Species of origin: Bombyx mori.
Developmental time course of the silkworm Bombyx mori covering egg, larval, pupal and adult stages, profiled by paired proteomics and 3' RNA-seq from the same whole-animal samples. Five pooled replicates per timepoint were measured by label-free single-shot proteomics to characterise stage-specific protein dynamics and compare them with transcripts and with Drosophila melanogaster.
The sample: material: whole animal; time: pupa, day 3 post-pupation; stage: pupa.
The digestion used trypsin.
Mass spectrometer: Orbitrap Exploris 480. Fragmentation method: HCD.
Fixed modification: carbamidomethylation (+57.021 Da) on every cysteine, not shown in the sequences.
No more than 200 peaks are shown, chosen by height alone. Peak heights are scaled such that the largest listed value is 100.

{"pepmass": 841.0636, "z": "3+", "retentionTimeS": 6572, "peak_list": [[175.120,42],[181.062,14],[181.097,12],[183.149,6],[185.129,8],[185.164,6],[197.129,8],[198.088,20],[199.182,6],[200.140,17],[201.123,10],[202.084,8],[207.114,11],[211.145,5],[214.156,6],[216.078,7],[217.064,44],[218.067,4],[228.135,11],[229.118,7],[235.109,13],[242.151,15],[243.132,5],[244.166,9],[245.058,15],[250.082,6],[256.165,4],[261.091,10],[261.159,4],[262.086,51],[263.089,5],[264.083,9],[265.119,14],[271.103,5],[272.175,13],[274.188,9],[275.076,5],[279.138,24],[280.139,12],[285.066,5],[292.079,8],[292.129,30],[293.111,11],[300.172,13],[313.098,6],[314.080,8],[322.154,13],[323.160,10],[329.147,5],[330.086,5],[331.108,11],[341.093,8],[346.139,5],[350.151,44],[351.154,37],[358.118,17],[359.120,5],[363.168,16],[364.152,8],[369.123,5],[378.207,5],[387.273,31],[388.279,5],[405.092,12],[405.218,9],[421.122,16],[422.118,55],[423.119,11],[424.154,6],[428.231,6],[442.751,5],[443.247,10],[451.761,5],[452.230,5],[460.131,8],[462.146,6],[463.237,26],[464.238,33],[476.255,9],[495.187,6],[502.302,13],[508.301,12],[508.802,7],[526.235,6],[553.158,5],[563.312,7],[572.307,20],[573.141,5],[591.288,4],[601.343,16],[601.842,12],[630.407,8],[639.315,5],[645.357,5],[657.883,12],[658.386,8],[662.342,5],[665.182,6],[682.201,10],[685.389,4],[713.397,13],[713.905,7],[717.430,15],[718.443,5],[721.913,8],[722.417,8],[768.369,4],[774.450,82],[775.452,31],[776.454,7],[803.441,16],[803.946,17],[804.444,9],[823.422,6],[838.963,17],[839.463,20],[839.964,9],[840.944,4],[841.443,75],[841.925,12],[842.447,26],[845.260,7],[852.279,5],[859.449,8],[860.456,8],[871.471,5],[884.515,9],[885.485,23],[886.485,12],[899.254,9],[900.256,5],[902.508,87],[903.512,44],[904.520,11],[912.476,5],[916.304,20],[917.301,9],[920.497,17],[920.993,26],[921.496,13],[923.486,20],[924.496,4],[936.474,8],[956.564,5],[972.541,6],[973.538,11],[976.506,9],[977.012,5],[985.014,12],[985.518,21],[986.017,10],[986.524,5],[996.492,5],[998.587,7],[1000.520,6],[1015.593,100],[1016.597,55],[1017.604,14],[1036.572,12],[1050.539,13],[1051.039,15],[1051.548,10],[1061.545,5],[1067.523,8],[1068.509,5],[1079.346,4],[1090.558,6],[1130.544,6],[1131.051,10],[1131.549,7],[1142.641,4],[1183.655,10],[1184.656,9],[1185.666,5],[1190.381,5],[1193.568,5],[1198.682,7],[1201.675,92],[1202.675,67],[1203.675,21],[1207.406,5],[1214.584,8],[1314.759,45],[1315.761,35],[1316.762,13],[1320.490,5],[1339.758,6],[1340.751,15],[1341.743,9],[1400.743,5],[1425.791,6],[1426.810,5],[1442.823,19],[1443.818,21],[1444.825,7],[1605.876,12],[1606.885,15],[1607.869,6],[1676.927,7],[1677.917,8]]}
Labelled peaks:
mz,ion
175.120,y1 +R
274.188,y2 +V
387.273,y3 +I
502.302,y4 +D
717.430,y6 +SK
774.450,y7 +G
902.508,y8 +Q
451.761,y8^2
1015.593,y9 +L
508.301,y9^2
1201.675,y10 +W
601.343,y10^2
1314.759,y11 +L
657.883,y11^2
1442.823,y12 +Q
721.913,y12^2
1605.876,y13 +Y
803.441,y13^2
1676.927,y14 +A
838.963,y14^2
920.497,y15^2 +Y
985.014,y16^2 +E
1050.539,y17^2 +M
1130.544,y18^2 +C
262.086,b2 +M[+15.9949]N
422.118,b3 +C
553.158,b4 +M
682.201,b5 +E
845.260,b6 +Y
916.304,b7 +A
885.485,y8-NH3
442.751,y8-H2O^2
443.247,y8-NH3^2
1183.655,y10-H2O
1425.791,y12-NH3
713.397,y12-NH3^2
976.506,y16-NH3^2
198.088,b2-CH4SO
245.058,b2-NH3
358.118,b3-CH4SO
405.092,b3-NH3
665.182,b5-NH3
201.123,int(DI-CO)
207.114,int(YA-CO)
214.156,int(QL-CO)
229.118,int(DI)
235.109,int(YA)
242.151,int(QL)
261.091,int(ME)
264.083,int(CM-CO)
272.175,int(LW-CO)
292.079,int(CM)
292.129,int(YQ)
300.172,int(LW)
346.139,int(EYA-H2O)
363.168,int(AYQ)
364.152,int(EYA)
405.218,int(YQL)
421.122,int(CME)
424.154,int(MEY)
428.231,int(QLW)
476.255,int(AYQL)
526.235,int(YAYQ)
263.089,b2 13C
359.120,b3-CH4SO 13C
388.279,y3 13C
423.119,b3 13C
508.802,y9^2 13C
601.842,y10^2 13C
658.386,y11^2 13C
713.905,y12-NH3^2 13C
722.417,y12^2 13C
775.452,y7 13C
776.454,y7 13C2
803.946,y13^2 13C
804.444,y13^2 13C2
839.463,y14^2 13C
839.964,y14^2 13C2
886.485,y8-NH3 13C
903.512,y8 13C
904.520,y8 13C2
917.301,b7 13C
920.993,y15^2 13C
921.496,y15^2 13C2
977.012,y16-NH3^2 13C
985.518,y16^2 13C
986.017,y16^2 13C2
986.524,y16^2 13C3
1016.597,y9 13C
1017.604,y9 13C2
1051.039,y17^2 13C
1051.548,y17^2 13C2
1131.051,y18^2 13C
1131.549,y18^2 13C2
1184.656,y10-H2O 13C
1185.666,y10-H2O 13C2
1202.675,y10 13C
1203.675,y10 13C2
1315.761,y11 13C
1316.762,y11 13C2
1443.818,y12 13C
1444.825,y12 13C2
1606.885,y13 13C
1677.917,y14 13C
Sequences that fit:
1. M[+15.9949]NCMEYAYQLWLQGSKDIVR - secure, 99%
Formula: C110H169N29O33S3; Calculated monoisotopic mass: 2520.1600 Da; Backbone bonds with an ion: 17 of 19; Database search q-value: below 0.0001; Measured neutral mass: 2520.169 Da; Order taken from the database: M1-N2, S15-K16